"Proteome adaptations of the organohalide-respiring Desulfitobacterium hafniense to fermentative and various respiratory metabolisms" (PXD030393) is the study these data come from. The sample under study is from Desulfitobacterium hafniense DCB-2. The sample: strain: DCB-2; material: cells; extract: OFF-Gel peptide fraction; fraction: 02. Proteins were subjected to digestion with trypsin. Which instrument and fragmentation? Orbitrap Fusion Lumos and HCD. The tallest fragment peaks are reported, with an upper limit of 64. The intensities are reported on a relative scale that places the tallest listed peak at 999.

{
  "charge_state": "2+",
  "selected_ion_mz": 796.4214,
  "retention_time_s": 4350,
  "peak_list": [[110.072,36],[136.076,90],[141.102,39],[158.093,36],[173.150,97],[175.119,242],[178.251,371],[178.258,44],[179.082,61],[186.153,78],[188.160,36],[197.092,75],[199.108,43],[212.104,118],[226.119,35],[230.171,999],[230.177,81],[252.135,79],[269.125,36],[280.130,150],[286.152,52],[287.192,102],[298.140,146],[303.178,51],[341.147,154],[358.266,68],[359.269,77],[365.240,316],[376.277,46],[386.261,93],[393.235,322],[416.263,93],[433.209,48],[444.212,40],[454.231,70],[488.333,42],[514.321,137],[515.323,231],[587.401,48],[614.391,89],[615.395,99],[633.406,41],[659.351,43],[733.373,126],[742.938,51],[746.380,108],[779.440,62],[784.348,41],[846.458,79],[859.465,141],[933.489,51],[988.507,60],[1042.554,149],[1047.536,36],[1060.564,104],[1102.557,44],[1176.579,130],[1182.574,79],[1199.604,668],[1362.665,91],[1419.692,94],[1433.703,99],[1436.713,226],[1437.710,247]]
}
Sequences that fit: {"(tmt)-YPNELSGGELQR": "99%"}
Chemical formula: C66[13C]4H111N18[15N]O23
Monoisotopic mass: 1590.8205 Da
Precursor error: +4.9 ppm
Cleavages seen: 10 of 11
Protein match: ABC transporter related (Dhaf_1275, B8G214)
Organism: Desulfitobacterium hafniense
What each peak is: imm(Y) at 136.08; y1-NH3 at 158.09; y1 at 175.12; tag ion at 230.17; y2-NH3 at 286.15; y2 at 303.18; int. PNE at 341.15; a1 at 365.24; b1 at 393.24; y3 at 416.26; int. NELS at 444.21; int. PNEL at 454.23; y6 at 659.35; b4 at 733.37; y7 at 746.38; b5 at 846.46; y8 at 859.47; b6 at 933.49; y9 at 988.51; b8 at 1047.54; y10 at 1102.56; b9 at 1176.58; y11-NH3 at 1182.57; y11 at 1199.60